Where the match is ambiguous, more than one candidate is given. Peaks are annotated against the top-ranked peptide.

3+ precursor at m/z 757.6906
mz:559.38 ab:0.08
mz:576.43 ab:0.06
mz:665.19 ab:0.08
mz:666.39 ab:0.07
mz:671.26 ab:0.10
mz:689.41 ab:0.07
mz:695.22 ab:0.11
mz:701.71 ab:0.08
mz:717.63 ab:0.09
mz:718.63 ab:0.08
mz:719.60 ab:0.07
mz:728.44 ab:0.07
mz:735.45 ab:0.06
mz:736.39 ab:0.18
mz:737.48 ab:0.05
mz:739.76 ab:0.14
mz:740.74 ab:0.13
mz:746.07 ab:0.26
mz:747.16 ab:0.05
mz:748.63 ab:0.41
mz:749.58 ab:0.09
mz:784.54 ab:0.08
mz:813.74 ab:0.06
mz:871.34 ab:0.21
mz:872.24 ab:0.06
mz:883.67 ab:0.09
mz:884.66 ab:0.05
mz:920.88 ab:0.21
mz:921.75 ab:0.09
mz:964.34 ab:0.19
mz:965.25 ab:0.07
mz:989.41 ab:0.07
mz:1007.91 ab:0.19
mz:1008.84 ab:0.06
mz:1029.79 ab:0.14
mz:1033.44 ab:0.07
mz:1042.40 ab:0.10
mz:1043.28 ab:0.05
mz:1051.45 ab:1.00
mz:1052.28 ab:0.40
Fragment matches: 695.22 is b14 2+ or y20-H2O 3+, 784.54 is y7, 871.34 is y16 2+, 883.67 is b17 2+, 920.88 is y17 2+, 964.34 is y18 2+, 1007.91 is y19 2+, 1051.45 is y20 2+
Matches:
1. AVSSSVDNAATHFTVYDGTSNK | 0.90
Formula: C96H147N27O37; Explained intensity: 38%; Backbone bonds with an ion: 7 of 21; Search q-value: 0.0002; Protein match: Agglutinin domain-containing protein (SELMODRAFT_431850, D8TE00); Residues: 114-135; Taxon: Selaginella moellendorffii; Precursor neutral mass: 2270.050 Da; Residues whose order the peaks leave open: A1-V2, D7-V15, Y16-D17, G18-K22

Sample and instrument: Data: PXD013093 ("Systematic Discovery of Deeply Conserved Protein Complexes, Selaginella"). Material from Selaginella moellendorffii was analysed. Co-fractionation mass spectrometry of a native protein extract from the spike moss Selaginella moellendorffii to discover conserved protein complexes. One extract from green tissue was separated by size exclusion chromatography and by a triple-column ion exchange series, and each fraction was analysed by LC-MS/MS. Experimental condition: run type: fraction series; material: green tissue; extract: native protein extract, size exclusion chromatography; fraction: SEC fraction 23. The enzyme used for digestion was trypsin. Instrument = Orbitrap Fusion Lumos. The fragment scans are low resolution (about ±0.5 m/z).